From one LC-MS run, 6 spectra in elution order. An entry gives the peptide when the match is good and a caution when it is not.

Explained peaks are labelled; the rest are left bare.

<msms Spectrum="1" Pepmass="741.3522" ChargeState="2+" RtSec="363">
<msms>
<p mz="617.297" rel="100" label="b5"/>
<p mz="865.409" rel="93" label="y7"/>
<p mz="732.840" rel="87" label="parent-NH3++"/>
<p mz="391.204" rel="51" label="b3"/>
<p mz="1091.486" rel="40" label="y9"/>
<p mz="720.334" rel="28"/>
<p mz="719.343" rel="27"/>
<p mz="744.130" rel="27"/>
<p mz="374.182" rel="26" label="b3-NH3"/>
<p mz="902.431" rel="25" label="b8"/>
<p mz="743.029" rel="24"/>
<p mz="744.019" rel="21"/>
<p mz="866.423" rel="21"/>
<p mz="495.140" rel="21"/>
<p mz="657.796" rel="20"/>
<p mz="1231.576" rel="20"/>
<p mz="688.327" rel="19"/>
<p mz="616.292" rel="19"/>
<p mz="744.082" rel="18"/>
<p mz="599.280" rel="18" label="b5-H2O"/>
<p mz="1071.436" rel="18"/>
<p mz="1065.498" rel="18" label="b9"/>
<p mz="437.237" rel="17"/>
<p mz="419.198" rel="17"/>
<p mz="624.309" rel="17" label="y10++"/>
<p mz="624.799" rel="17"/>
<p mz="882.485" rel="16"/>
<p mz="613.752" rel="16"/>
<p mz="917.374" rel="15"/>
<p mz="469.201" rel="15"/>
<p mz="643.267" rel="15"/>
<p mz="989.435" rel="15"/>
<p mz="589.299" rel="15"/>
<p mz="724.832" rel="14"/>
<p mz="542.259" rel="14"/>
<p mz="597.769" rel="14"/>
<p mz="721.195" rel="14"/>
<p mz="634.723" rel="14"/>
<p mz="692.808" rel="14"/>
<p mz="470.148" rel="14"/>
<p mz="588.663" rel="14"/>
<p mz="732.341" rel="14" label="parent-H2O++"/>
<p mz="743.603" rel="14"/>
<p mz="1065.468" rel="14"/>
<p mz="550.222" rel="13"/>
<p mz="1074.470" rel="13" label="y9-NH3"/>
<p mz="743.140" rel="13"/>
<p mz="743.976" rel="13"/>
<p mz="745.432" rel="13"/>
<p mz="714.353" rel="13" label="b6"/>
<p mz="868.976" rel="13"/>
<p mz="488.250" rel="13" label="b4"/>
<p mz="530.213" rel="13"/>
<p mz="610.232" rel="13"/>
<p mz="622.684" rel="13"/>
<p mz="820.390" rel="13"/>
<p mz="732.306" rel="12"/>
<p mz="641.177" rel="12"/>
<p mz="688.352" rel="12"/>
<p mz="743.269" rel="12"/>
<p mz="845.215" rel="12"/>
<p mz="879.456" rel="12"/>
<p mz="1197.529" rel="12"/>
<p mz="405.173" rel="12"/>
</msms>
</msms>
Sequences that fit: {"YARPEPSTYQNR": 0.99}
Precursor mass error: -10.8 ppm
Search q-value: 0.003
Order not fixed by the main ion series: Y1-A2, S7-T8, Q10-R12

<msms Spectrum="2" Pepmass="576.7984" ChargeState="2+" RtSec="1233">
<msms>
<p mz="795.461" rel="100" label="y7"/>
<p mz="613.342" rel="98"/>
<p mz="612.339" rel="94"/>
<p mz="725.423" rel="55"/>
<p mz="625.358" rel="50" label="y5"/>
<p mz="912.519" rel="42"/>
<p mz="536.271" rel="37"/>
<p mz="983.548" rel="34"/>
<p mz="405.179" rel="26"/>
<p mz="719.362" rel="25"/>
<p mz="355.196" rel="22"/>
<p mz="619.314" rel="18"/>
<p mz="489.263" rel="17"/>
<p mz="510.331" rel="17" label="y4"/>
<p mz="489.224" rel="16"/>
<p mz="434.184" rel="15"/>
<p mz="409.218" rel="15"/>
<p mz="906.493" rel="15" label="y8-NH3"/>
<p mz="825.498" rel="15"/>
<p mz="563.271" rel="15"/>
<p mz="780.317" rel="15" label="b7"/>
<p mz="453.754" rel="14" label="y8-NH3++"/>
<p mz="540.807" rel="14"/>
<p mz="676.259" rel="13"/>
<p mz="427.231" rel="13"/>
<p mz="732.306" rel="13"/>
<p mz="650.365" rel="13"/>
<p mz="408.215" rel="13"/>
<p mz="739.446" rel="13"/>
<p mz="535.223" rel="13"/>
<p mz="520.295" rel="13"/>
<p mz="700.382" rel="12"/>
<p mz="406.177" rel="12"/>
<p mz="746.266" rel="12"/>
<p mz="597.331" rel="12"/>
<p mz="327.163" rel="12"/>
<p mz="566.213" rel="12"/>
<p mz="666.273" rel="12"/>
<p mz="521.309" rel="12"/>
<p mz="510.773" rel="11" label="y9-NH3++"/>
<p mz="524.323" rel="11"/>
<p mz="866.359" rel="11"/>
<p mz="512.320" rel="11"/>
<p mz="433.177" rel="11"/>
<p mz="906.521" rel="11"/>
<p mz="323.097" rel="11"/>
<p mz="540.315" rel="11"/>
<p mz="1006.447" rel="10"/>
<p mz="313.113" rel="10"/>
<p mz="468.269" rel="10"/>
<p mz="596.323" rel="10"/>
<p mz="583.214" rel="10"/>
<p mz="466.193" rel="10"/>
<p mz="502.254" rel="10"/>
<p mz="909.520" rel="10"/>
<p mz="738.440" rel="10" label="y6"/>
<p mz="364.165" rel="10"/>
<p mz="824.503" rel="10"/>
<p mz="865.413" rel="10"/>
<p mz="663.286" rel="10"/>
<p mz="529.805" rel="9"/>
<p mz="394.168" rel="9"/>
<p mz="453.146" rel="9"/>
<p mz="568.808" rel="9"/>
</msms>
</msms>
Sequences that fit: {"DNQGLDHLIK": 0.99}
Precursor mass error: -9.7 ppm
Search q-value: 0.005
Order not fixed by the main ion series: D1-Q3, L8-K10

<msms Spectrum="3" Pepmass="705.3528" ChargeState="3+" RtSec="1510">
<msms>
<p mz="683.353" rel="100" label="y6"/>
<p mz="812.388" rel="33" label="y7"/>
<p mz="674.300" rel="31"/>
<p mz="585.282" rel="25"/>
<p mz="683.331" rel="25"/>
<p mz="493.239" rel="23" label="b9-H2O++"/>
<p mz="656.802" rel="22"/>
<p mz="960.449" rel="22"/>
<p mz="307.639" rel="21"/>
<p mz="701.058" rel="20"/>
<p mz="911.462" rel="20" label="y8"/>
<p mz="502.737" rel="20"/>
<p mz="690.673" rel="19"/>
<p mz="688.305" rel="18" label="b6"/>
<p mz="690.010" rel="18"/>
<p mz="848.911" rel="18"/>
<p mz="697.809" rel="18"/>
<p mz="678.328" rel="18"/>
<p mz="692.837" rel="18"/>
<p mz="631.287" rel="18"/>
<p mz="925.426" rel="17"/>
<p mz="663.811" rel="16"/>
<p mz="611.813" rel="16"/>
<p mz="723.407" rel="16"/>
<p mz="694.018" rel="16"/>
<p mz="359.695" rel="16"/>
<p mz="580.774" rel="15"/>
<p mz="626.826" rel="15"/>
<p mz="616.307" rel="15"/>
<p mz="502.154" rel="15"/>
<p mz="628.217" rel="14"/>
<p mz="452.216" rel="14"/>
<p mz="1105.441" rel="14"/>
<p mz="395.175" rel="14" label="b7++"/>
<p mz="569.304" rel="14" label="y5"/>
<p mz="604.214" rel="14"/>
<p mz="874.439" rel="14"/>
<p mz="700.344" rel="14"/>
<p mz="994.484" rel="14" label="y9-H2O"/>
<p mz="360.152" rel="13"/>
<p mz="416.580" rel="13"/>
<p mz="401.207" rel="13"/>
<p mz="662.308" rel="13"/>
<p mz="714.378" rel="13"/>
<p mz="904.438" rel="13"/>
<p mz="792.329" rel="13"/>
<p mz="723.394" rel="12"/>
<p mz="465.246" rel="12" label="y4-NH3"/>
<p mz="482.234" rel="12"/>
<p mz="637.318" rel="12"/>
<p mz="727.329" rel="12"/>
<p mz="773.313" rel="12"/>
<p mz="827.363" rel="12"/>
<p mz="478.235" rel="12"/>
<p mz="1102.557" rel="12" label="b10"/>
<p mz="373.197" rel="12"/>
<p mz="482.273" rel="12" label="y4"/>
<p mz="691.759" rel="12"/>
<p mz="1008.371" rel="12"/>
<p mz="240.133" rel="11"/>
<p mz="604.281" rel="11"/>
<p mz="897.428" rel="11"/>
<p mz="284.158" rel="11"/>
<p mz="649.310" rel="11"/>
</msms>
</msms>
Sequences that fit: {"MRPSTDTITVTVENSHGLR": 0.90}
Precursor mass error: -10.4 ppm
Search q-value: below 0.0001
Order not fixed by the main ion series: M1-D6, I8-V10, H16-R19

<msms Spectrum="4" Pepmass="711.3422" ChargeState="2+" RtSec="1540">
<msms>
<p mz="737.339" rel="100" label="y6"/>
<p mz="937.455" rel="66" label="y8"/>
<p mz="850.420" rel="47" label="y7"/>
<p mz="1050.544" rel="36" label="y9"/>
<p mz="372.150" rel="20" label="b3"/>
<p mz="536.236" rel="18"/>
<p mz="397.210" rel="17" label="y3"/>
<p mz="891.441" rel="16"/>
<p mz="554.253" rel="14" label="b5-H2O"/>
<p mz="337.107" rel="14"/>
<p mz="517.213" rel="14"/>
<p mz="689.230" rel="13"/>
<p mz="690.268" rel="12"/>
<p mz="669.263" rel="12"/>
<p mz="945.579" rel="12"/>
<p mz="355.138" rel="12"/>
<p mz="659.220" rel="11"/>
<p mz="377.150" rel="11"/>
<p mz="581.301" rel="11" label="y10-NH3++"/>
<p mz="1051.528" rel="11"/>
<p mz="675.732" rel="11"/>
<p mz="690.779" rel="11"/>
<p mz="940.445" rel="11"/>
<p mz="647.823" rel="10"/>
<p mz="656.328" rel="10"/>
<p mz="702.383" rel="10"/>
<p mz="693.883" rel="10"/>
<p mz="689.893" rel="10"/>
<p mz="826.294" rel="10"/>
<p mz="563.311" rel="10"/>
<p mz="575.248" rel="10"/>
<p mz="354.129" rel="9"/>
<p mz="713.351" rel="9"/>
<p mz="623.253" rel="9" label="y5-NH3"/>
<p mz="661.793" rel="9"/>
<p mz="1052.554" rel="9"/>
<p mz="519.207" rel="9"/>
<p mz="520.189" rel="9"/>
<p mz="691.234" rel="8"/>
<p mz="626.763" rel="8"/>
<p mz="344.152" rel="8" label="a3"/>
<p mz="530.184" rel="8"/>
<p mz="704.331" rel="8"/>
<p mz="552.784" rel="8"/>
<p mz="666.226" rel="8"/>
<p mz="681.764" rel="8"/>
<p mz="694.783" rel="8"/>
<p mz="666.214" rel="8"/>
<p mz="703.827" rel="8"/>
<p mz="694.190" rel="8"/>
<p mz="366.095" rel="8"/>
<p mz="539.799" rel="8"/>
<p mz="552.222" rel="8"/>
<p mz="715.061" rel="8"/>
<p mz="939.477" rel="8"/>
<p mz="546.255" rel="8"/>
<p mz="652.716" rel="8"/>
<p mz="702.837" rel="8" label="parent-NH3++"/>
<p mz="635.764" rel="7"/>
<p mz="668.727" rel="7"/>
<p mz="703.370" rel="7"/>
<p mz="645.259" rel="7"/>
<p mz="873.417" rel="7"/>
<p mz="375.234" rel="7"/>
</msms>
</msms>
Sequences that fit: {"ENQLSLPDQSYK": 0.90}
Precursor mass error: -9.5 ppm
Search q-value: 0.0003
Order not fixed by the main ion series: E1-Q3, P7-Q9, S10-K12

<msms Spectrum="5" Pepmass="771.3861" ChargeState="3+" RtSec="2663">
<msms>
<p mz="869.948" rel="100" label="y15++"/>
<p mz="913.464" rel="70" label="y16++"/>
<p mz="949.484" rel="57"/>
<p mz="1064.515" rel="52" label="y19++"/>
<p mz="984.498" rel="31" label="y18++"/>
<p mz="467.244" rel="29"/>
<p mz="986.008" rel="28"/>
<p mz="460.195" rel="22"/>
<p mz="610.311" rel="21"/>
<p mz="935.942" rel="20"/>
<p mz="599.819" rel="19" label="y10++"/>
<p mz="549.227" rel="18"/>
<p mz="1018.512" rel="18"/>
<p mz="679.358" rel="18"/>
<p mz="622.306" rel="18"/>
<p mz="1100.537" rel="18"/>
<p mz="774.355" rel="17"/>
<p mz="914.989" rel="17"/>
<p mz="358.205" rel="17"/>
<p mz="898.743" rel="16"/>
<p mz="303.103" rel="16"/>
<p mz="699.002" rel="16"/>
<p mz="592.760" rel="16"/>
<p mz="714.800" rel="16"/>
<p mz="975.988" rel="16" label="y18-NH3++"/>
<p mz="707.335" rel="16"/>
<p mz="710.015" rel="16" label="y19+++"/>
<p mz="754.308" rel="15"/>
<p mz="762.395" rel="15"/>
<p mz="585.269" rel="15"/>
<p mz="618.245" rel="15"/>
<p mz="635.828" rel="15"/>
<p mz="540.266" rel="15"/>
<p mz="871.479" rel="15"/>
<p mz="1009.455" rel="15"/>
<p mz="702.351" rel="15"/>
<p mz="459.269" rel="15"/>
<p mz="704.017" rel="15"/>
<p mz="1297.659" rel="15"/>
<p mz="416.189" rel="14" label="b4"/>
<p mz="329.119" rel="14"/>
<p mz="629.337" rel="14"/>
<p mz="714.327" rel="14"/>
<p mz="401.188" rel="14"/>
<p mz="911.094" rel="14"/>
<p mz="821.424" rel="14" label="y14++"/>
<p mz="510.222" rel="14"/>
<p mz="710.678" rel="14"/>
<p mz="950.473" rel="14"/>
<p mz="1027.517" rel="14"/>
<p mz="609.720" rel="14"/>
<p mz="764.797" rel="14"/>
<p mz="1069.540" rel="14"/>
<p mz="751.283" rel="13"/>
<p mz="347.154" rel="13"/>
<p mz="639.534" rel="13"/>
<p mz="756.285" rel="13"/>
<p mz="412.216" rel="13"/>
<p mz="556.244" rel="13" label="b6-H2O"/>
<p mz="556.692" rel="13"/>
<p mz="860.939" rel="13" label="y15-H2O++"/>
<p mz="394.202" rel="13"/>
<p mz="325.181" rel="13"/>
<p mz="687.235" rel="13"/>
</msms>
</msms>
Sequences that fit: {"IAC(+57.02)AASPAIC(+57.02)VANTHLLYNPR": 0.90}
Precursor mass error: -8.7 ppm
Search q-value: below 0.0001
Order not fixed by the main ion series: I1-A2, A8-V11, A12-R21

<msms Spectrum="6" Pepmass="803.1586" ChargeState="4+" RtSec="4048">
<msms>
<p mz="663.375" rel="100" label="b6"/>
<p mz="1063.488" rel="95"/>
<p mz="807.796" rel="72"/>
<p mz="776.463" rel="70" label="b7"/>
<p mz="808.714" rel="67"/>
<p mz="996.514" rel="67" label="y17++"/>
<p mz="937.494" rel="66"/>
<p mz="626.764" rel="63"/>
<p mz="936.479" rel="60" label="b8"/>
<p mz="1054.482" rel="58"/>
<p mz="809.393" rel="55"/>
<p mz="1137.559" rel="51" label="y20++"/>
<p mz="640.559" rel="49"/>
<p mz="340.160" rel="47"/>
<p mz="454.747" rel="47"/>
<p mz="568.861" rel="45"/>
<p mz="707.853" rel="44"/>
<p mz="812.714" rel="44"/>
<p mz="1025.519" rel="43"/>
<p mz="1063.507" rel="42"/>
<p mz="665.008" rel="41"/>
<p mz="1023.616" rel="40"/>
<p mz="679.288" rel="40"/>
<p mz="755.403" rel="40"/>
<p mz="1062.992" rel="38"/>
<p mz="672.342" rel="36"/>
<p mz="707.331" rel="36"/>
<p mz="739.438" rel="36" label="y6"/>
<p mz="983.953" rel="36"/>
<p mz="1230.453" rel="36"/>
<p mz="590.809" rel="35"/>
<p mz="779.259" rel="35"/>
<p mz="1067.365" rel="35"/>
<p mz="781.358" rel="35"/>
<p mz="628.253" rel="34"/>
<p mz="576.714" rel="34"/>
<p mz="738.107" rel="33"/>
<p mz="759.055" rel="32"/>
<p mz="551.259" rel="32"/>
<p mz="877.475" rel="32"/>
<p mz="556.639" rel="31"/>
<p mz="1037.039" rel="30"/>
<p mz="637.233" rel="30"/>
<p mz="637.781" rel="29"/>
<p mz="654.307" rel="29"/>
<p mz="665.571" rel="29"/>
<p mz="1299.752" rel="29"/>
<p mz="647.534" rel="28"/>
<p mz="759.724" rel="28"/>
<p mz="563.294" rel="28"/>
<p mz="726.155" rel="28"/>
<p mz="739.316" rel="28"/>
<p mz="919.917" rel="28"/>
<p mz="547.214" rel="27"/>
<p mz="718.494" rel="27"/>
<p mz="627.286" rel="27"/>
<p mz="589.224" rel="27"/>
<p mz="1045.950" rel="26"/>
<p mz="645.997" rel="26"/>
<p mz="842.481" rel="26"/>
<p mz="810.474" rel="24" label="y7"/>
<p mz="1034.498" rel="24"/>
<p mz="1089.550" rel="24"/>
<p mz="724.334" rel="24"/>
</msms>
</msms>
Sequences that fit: {"VLAHELLC(+57.02)PQGGPSC(+57.02)EYYLVLAQTHILK": 0.50, "VLAHELLC(+57.02)PQGGPSC(+57.02)EYYLVLAQTHLLK": 0.10}

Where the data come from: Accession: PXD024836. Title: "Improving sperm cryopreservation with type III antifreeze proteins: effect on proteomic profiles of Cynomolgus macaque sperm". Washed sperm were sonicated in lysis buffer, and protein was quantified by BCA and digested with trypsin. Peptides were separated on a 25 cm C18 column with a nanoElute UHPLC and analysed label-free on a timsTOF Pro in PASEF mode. Digestion enzyme: trypsin. Instrument for these spectra: timsTOF Pro.